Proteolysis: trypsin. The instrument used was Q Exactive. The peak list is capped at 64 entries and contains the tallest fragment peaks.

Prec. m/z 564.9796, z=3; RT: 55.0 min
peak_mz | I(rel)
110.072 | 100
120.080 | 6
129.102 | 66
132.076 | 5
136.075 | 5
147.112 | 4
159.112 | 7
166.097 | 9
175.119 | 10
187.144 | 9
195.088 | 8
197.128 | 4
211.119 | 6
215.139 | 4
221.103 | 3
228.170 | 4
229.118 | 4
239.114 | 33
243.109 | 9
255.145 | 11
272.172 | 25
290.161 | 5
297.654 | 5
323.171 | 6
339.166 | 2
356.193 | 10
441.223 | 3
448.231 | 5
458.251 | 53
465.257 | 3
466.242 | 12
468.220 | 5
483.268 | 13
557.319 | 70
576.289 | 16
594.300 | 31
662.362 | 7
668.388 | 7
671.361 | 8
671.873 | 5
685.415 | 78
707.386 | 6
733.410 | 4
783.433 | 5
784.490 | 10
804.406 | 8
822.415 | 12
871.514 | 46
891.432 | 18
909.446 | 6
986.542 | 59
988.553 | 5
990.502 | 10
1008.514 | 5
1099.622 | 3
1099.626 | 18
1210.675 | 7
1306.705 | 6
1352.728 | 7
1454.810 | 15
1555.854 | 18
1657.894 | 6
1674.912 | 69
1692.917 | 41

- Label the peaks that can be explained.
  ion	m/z
imm(H)	110.07
y1	175.12
TL-CO internal	187.14
TL-H2O internal	197.13
a2	211.12
TL internal	215.14
b2-H2O	221.10
VK internal	228.17
ID internal	229.12
b2	239.11
NQ internal	243.11
y2-NH3	255.15
y2	272.17
b5^2	297.65
LNQ internal	356.19
y3-NH3	441.22
b4-H2O	448.23
y3	458.25
b4	466.24
y4	557.32
b5-H2O	576.29
b5	594.30
y11-H2O^2	662.36
y5-NH3	668.39
y11^2	671.36
y5	685.42
b6	707.39
y6	784.49
b7-H2O	804.41
b7	822.42
y7	871.51
b8-H2O	891.43
b8	909.45
y8	986.54
b9-H2O	990.50
b9	1008.51
y9	1099.63
y12	1454.81
y13	1555.85
precursor	1692.92

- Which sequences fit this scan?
  HTLNQIDSVKVWPR
How sure: very strong

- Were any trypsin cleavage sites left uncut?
  1 missed: after K10.

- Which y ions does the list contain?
  y1, y2, y3, y4, y5, y6, y7, y8, y9, y11, y12 and y13.

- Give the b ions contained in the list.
  b2, b4, b5, b6, b7, b8 and b9.